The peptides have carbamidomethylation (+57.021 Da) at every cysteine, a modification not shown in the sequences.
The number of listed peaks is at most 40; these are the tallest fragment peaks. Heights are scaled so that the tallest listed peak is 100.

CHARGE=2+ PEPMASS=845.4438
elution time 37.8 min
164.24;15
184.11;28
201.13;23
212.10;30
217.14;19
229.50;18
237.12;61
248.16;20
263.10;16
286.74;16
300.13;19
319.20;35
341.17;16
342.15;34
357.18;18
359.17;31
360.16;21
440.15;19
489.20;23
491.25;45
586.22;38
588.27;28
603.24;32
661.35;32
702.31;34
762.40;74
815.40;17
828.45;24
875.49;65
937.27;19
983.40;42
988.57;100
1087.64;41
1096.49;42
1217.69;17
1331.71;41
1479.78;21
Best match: NPFDEVIITGLGN[Deamidated]ATK 0.98
Mods: deamidation on N13
Calculated mass: 1688.8621 Da
Bond coverage: 10 of 15
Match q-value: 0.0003
Precursor neutral mass: 1688.873 Da
Labelled peaks: 184.11 (a2), 212.10 (b2), 248.16 (y2), 263.10 (internal FD), 319.20 (y3), 341.17 (b3-H2O), 342.15 (b3-NH3), 357.18 (internal LGN[Deamidated]A), 359.17 (b3), 360.16 (internal PFD), 489.20 (internal PFDE), 491.25 (y5), 588.27 (internal PFDEV), 603.24 (b5), 661.35 (y7), 702.31 (b6), 762.40 (y8), 815.40 (b7), 875.49 (y9), 988.57 (y10), 1087.64 (y11), 1331.71 (y13)

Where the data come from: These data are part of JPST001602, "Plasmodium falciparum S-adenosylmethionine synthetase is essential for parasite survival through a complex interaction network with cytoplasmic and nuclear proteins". Sample details: organism: Plasmodium falciparum; strain: NF54; extract: streptavidin pull-down of biotinylated proteins; method: nanoLC-MS/MS Orbitrap Exploris 480 DDA positive mode. Proteolytic enzyme: trypsin. The method of fragmentation was HCD.